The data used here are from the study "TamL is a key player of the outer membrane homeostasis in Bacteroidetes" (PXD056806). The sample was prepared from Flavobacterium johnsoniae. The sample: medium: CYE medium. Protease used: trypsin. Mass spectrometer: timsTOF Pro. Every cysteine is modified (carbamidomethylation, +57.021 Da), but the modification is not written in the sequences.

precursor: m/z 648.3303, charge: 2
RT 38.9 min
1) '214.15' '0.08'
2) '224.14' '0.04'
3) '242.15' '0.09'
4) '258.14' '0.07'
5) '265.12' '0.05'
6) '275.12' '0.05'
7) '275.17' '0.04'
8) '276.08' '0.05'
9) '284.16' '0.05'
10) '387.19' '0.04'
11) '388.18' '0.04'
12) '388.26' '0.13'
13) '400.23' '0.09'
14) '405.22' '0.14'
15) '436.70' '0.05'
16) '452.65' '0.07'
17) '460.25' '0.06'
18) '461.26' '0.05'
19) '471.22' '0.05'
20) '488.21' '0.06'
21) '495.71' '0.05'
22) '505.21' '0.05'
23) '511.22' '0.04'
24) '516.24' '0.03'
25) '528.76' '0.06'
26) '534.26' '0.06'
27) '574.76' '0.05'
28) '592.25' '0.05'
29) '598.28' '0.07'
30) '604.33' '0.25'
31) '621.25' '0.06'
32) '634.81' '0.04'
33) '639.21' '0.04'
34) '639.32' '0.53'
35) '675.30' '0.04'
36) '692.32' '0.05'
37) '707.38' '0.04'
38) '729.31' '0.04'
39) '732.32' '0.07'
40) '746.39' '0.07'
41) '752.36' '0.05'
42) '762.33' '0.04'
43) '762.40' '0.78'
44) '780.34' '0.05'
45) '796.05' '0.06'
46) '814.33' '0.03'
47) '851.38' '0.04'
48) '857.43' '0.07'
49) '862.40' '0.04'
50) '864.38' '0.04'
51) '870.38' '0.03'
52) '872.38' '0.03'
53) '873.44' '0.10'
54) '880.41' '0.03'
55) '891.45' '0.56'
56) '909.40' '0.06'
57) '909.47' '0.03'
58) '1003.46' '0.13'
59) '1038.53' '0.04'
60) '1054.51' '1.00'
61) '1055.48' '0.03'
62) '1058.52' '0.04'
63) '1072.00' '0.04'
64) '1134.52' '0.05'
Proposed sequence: QIYEGTSEIQK
Probability: 0.99
Calculated mass: 1294.6405 Da
Error: +4.3 ppm
Explained intensity: 66%
Cleavages seen: 6 of 10
Cleavage: one end was not made by the enzyme
Order not fixed by the main ion series: Q1-I2, G5-T6, S7-E8, Q10-K11
Identified fragments: 275.17 = y2, 388.26 = y3, 604.33 = y5, 762.40 = y7, 891.45 = y8, 1054.51 = y9, 242.15 = b2, 405.22 = b3, 534.26 = b4, 692.32 = b6, 258.14 = y2-NH3, 873.44 = y8-H2O, 224.14 = b2-H2O, 388.18 = b3-NH3, 516.24 = b4-H2O, 675.30 = b6-NH3, 762.33 = b7-NH3, 1003.46 = b9-H2O, 214.15 = a2, 639.32 = parent-H2O²⁺